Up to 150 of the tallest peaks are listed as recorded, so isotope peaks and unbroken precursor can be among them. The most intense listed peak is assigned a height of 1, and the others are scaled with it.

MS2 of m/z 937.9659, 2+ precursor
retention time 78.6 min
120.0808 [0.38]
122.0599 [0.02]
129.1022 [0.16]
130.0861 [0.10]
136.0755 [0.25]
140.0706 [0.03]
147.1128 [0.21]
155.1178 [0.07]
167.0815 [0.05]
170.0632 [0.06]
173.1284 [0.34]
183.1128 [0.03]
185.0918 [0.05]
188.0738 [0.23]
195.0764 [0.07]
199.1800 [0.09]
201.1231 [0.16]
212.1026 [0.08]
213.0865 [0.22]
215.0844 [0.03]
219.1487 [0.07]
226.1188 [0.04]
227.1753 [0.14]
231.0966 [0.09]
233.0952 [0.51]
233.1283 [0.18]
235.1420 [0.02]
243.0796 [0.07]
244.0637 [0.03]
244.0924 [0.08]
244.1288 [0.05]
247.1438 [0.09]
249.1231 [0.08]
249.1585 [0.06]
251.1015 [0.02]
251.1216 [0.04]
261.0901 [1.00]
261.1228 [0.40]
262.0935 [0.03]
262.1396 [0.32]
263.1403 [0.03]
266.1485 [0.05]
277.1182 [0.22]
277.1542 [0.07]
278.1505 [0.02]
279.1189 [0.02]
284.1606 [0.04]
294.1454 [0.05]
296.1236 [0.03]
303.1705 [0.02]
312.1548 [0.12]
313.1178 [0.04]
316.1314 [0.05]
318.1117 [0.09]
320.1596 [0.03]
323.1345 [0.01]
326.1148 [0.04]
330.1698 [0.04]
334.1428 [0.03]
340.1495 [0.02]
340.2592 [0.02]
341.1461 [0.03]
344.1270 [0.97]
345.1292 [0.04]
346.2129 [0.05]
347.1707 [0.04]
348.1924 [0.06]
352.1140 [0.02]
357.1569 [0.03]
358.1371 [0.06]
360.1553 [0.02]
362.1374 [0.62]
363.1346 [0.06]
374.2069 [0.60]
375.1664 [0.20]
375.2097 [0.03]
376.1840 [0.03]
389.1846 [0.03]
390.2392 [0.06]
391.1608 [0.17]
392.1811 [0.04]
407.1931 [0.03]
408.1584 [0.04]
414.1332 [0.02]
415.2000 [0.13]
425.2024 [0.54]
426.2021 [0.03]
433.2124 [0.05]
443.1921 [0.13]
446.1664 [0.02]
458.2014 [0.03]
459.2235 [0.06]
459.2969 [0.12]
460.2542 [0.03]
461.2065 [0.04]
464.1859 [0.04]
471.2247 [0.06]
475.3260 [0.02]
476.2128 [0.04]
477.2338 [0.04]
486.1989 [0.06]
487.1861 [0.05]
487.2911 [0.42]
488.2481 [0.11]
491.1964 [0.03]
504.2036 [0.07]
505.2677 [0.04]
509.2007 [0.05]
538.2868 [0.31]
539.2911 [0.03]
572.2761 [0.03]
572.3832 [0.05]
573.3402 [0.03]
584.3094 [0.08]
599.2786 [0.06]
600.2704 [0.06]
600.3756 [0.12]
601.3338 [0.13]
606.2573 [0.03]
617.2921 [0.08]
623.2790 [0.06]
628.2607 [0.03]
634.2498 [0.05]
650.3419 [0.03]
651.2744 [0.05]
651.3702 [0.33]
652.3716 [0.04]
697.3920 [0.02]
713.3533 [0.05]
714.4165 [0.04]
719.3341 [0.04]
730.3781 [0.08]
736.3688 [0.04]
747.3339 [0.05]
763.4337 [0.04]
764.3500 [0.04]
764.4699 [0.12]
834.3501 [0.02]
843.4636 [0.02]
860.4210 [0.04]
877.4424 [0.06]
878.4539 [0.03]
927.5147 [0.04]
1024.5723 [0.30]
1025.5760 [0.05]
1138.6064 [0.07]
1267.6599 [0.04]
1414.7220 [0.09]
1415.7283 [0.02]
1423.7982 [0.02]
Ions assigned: y1 +K 147.1128 | y2 +D 262.1396 | y3 +Y 425.2024 | y4 +I 538.2868 | y5 +L 651.3702 | y7 +YI 927.5147 | y8 +P 1024.5723 | y9 +N 1138.6064 | y10 +E 1267.6599 | y11 +F 1414.7220 | b2 +ME 261.0901 | b3 +T 362.1374 | b4 +V 461.2065 | y1-H2O 129.1022 | y1-NH3 130.0861 | y2-H2O 244.1288 | y3-H2O 407.1931 | b2-H2O 243.0796 | b3-H2O 344.1270 | b4-H2O 443.1921 | a2 233.0952 | a3 334.1428 | a4 433.2124 | internal TV-CO 173.1284 | internal TV-H2O 183.1128 | internal IL-CO 199.1800 | internal TV 201.1231 | internal NP 212.1026 | internal ET-H2O 213.0865 | internal VF-CO 219.1487 | internal IL 227.1753 | internal ET 231.0966 | internal PY-CO 233.1283 | internal EN 244.0924 | internal VF 247.1438 | internal FE-CO 249.1231 | internal YI-CO 249.1585 | internal PY 261.1228 | internal FE 277.1182 | internal YI 277.1542 | internal ENP-H2O 323.1345 | internal ILI 340.2592 | internal ENP 341.1461 | internal TVF 348.1924 | internal PYI 374.2069 | internal NPY 375.1664 | internal VFE 376.1840 | internal YIL 390.2392 | internal FEN 391.1608 | internal IYD 392.1811 | internal ETVF 477.2338 | internal PYIL 487.2911 | internal NPYI 488.2481 | internal LIYD 505.2677 | internal PYILI 600.3756 | internal PYILIY 763.4337 | imm F 120.0808 | imm Y 136.0755 | b2 iso1 262.0935 | y2 iso1 263.1403 | b3-H2O iso1 345.1292 | internal PYI iso1 375.2097 | y3 iso1 426.2021 | y4 iso1 539.2911 | y5 iso1 652.3716 | y8 iso1 1025.5760 | y11 iso1 1415.7283
Sequence: METVFENPYILIYDK (prob. 0.99)
Modifications: none | Bond coverage: 12 of 14 | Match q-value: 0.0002 | Species: Treponema denticola | Observed mass: 1873.917 Da | Order not fixed by the main ion series: M1-E2, Y9-I10

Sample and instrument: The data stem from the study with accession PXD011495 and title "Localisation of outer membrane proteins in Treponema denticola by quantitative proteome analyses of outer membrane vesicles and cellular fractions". Material from Treponema denticola ATCC 35405 was analysed. Recorded for this sample: strain: ATCC 35405. Protease used: trypsin. The mass spectrometer was Q Exactive.